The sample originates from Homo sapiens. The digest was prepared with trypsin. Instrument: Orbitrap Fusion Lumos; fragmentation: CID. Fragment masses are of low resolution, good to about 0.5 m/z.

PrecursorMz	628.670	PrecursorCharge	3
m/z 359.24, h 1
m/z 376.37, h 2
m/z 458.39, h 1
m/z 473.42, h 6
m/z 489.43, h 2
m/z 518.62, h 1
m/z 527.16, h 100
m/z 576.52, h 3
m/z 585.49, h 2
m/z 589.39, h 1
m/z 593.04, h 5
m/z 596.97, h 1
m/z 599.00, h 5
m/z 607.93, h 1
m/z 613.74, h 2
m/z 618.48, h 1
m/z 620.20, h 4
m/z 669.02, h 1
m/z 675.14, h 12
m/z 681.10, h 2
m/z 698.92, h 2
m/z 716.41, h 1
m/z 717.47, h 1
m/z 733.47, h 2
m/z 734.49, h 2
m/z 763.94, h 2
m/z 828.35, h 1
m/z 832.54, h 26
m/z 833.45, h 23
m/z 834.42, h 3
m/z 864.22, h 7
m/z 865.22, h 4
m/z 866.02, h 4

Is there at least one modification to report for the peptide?
Yes, this peptide carries a TMT 6/10/11-plex tag on the N-terminus and a TMT 6/10/11-plex tag on K11.

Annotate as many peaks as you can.
y1 +K[TMT6plex] = 376.37, y2 +L = 489.43, y6^2 = 527.16, b5 = 832.54, b7^2 +YR = 576.52

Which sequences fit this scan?
[TMT6plex]-EVMQDYRDELK[TMT6plex]
P(correct): 99%

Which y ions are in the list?
y1, y2 and y6.

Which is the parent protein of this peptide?
Condensin-2 complex subunit D3 (NCAPD3, P42695), residues 1229 to 1239.

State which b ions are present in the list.
b5 and b7.